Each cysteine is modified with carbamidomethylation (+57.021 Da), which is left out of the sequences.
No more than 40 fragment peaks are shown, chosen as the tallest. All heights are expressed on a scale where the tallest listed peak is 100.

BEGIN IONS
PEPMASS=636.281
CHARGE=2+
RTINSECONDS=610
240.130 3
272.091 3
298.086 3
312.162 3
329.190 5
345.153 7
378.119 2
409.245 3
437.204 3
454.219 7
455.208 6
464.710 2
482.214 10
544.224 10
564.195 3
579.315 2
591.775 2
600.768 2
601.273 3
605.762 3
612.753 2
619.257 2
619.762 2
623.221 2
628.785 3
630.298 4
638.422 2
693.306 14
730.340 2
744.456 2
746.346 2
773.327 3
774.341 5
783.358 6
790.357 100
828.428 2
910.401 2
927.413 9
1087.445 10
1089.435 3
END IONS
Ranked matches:
  AICHPGFCPGR: 99%
Molecular formula: C54H82N18O14S2; Theoretical neutral mass: 1270.5699 Da; Matched intensity: 74%; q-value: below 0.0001; Cleavage: one end was not made by the enzyme
Annotated peaks:
y3-NH3	312.16
y3	329.19
b3	345.15
a4	454.22
b4	482.21
y9 2+	544.22
y10 2+	600.77
y10 2+ 13C	601.27
y5-NH3	619.26
y6	693.31
y7-NH3	773.33
b7	783.36
y7	790.36
y8	927.41
y9	1087.45

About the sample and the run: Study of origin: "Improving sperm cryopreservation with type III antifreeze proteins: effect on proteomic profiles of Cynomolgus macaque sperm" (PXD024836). Recorded for this sample: organism: Macaca fascicularis; material: sperm. The digestion used trypsin. The measurements were made on timsTOF Pro.